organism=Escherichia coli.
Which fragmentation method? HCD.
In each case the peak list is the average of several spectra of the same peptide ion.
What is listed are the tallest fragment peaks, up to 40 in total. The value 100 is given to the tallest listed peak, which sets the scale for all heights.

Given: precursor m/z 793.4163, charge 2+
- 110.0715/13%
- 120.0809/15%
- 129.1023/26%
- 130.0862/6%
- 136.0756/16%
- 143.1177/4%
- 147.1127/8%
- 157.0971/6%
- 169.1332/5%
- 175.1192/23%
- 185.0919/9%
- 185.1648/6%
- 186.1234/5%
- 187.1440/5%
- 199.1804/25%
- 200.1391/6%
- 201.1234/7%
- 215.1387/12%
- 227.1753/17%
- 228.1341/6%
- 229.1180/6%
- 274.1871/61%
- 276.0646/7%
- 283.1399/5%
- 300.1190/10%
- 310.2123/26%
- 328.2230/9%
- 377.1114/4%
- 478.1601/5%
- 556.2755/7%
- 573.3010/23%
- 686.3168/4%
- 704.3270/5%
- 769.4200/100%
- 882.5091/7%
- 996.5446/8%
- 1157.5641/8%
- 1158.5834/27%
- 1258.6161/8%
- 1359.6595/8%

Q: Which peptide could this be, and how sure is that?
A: LLTTC(+57.02)N(+0.98)IPVPSDVR
Estimated confidence: almost certain
Competing matches: none in contention

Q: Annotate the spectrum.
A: 769.4200 y7, 274.1871 y2, 310.2123 b3-H2O, 199.1804 a2, 573.3010 y5, 175.1192 y1, 227.1753 b2, 215.1387 int LT, 300.1190 int PSD, 328.2230 b3, 185.0919 int PS, 1157.5641 y10, 1359.6595 y12, 1258.6161 y11, 882.5091 y8, 556.2755 y5-NH3, 201.1234 int N(+0.98)I-CO, 276.0646 int C(+57.02)N(+0.98), 157.0971 int PS-CO, 229.1180 int N(+0.98)I, 187.1440 int LT-CO, 704.3270 b6, 478.1601 int TTC(+57.02)N(+0.98), 377.1114 int TC(+57.02)N(+0.98), 686.3168 b6-H2O

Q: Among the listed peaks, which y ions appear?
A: y1, y2, y5, y7, y8, y10, y11 and y12.

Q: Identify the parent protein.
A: Phosphoglycerate kinase (pgk, P0A799), residues 245 to 258.

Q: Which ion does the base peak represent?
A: The ion observed at m/z 769.4200 is y7. It represents the last 7 residues (PVPSDVR), charge 1+.